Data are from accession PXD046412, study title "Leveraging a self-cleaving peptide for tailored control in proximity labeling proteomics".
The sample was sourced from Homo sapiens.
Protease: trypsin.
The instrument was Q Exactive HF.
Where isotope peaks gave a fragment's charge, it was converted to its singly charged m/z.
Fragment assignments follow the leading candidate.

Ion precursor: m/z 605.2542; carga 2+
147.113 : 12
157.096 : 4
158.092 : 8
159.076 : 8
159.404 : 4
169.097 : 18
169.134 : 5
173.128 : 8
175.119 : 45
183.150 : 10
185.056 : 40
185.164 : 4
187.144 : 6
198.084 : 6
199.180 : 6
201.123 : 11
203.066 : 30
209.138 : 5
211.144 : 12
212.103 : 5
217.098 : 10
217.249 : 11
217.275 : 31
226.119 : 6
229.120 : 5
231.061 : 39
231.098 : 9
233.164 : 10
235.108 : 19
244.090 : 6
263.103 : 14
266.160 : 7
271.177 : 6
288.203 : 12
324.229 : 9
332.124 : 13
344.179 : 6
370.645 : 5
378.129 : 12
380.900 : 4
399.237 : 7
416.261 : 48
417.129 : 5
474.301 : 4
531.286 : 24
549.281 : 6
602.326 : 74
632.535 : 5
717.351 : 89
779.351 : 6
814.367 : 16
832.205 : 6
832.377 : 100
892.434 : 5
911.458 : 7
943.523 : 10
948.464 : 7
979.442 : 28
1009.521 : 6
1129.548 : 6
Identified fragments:
- 832.377: y7+
- 717.351: y6+
- 602.326: y5+
- 416.261: y3+
- 175.119: y1+
- 231.061: b2+
- 203.066: a2+
- 979.442: y8+
- 531.286: y4+
- 235.108: DF-CO internal
- 814.367: y7-H2O+
- 263.103: DF internal
- 378.129: b3+
- 288.203: y2+
- 158.092: y1-NH3+
- 399.237: y3-NH3+
- 271.177: y2-NH3+
Shortlist:
  DDFDDADQLR (prob. 99%)
Modified residues: none; Calculated mass: 1208.4946 Da; Precursor error: -0.6 ppm; Explained intensity: 61%; Backbone bonds with an ion: 8 of 9; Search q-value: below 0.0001; Protein: NEDD4 family-interacting protein 1 (NDFIP1, Q9BT67); Position in protein: 102-111; Protein's organism: Homo sapiens